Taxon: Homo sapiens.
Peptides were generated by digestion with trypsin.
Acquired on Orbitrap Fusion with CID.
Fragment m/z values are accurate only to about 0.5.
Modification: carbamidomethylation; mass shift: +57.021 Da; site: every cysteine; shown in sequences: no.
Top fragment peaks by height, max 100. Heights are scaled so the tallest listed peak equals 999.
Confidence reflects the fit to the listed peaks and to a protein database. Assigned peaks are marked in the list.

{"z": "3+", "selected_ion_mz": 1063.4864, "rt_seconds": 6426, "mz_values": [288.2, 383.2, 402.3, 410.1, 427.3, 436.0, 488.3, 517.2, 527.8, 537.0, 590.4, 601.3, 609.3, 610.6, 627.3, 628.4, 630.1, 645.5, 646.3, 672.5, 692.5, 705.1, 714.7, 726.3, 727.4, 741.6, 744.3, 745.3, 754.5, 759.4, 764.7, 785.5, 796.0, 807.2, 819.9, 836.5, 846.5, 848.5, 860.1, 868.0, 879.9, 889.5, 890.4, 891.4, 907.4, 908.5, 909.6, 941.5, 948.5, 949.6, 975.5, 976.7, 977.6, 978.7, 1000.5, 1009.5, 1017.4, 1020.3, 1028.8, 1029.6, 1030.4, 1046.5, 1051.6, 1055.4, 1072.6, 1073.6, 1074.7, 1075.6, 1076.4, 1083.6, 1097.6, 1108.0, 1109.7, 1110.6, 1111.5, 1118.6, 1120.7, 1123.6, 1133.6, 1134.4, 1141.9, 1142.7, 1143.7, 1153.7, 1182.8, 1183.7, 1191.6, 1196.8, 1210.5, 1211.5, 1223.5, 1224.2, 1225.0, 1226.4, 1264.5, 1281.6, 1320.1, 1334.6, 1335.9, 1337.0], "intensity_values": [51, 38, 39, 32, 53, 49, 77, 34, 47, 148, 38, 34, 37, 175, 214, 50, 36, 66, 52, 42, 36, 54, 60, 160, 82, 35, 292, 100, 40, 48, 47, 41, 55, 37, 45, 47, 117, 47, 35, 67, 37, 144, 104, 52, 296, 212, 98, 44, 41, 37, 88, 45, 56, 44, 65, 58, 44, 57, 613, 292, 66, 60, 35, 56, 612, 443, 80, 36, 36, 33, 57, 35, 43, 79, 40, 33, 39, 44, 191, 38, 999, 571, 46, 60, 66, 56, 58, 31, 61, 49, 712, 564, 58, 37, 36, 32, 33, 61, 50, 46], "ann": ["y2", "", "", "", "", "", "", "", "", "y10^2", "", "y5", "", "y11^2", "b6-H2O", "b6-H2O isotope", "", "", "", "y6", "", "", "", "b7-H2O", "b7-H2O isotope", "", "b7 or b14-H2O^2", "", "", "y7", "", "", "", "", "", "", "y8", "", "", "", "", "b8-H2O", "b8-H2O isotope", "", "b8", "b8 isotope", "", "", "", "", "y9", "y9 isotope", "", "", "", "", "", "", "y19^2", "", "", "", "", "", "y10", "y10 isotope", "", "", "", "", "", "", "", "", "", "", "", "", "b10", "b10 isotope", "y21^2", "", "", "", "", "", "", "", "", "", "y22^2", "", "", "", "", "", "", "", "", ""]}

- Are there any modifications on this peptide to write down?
  Modified: yes (oxidation on M17).

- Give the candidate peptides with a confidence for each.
  SETPTEVYPEPSTSTTM(ox)DFPESSAIEALR [98%]

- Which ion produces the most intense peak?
  m/z 1141.9 is due to y21^2, that is, the last 21 residues (PEPSTSTTMDFPESSAIEALR), charge 2+.

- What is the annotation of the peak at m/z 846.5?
  For m/z 846.5, the assignment is y8: the last 8 residues (SSAIEALR), charge 1+.

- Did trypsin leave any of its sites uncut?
  Missed cleavages: none.